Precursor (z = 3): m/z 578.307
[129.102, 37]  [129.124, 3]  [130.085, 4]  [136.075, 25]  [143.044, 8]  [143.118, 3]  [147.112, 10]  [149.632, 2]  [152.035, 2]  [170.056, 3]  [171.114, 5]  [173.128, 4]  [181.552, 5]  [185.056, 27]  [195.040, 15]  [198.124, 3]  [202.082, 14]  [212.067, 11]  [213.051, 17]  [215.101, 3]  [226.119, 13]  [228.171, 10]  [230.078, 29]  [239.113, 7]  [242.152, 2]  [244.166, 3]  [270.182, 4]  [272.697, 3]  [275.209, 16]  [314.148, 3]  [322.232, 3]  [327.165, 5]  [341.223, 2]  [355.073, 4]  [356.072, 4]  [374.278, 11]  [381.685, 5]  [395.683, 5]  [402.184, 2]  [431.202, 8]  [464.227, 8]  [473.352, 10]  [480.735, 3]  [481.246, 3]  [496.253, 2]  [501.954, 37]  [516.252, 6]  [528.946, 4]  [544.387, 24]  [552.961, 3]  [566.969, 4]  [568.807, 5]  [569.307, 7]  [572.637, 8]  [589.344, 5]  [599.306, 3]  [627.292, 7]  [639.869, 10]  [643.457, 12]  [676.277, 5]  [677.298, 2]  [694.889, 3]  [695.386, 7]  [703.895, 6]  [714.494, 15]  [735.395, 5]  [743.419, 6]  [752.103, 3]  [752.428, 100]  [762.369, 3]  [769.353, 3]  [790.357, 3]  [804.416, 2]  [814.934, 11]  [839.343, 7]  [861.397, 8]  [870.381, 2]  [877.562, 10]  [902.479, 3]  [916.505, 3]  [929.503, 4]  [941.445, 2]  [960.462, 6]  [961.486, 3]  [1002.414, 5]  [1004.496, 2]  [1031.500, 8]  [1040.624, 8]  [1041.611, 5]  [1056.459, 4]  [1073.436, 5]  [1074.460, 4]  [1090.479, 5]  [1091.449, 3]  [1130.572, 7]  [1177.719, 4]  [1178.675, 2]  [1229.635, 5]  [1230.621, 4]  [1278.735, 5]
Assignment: DNPQTHYYAVAVVKK [99%]
PTMs: none; Molecular formula: C79H121N21O23; Calculated mass: 1731.8944 Da; Intensity explained: 62%; Cleavages seen: 13 of 14; Source protein: Serotransferrin (TF, Q29443); Protein positions: 107-121; Observed mass: 1731.899 Da; Order not shown by the fragments: D1-N2
Matched peaks: 752.428 -> y13²⁺ | 501.954 -> y13³⁺ | 230.078 -> b2 | 136.075 -> imm. Y | 544.387 -> y5 | 213.051 -> b2-NH3 | 275.209 -> y2 | 714.494 -> y7 | 202.082 -> a2 | 226.119 -> int PQ | 643.457 -> y6 | 374.278 -> y3 | 212.067 -> b2-H2O | 473.352 -> y4 | 228.171 -> int VK | 147.112 -> y1 | 877.562 -> y8 | 639.869 -> y11²⁺ | 1040.624 -> y9 | 464.227 -> int PQTH | 572.637 -> p-NH3³⁺ | 627.292 -> int PQTHY | 839.343 -> b7-NH3 | 695.386 -> y12-NH3²⁺ | 743.419 -> y13-H2O²⁺ | 703.895 -> y12²⁺ | 589.344 -> y10²⁺ | 1073.436 -> b9-NH3 | 1278.735 -> y11 | 676.277 -> b6-NH3 | 1090.479 -> b9 | 1002.414 -> b8-NH3 | 171.114 -> int AV | 130.085 -> y1-NH3 | 270.182 -> int VAV | 790.357 -> int PQTHYY | 143.118 -> int AV-CO | 322.232 -> y6²⁺ | 272.697 -> y5²⁺ | 198.124 -> int PQ-CO | 694.889 -> y12-H2O²⁺ | 242.152 -> int AVA | 402.184 -> int THY | 341.223 -> int AVAV

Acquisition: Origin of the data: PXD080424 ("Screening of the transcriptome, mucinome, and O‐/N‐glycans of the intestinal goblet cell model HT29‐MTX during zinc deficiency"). Derived from Homo sapiens. Digestion was done with trypsin. The peptide ions were fragmented by HCD; the mass spectrometer was Orbitrap Eclipse.